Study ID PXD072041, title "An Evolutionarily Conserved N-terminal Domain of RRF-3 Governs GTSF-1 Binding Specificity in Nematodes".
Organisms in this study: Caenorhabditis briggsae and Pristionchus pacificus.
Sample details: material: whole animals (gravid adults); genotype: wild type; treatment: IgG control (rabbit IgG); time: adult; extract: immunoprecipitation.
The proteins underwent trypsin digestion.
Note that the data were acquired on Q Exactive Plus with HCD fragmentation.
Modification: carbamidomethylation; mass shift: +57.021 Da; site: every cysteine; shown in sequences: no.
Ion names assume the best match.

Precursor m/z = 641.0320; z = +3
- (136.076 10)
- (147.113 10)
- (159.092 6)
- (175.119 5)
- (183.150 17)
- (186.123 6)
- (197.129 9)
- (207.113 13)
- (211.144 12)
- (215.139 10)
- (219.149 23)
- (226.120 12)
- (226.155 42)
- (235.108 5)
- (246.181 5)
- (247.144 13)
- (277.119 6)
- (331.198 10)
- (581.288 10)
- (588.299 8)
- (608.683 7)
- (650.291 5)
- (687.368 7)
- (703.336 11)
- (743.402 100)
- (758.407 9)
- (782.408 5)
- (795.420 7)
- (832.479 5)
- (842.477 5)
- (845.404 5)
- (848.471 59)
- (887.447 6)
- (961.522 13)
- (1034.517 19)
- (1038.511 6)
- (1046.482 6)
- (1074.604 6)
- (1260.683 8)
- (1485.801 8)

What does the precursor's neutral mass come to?
Result 1920.074 Da; calc: (m/z − 1.00728) × 3.

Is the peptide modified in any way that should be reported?
No.

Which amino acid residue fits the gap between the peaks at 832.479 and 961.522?
Gap 129.043: glutamate (E), residue mass 129.043.

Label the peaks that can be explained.
147.113,y1 +K
246.181,y2 +V
832.479,y7
961.522,y8 +E
1074.604,y9 +I
1260.683,y10 +W
1485.801,y12 +PQ
743.402,y12++
848.471,y14++ +PI
608.683,y15+++ +K
226.155,b2 +PK
183.150,int. PI-CO
211.144,int. PI
226.120,int. PQ
159.092,imm W

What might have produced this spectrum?
PKPIPQWIEESKEIVK (firm, 99%)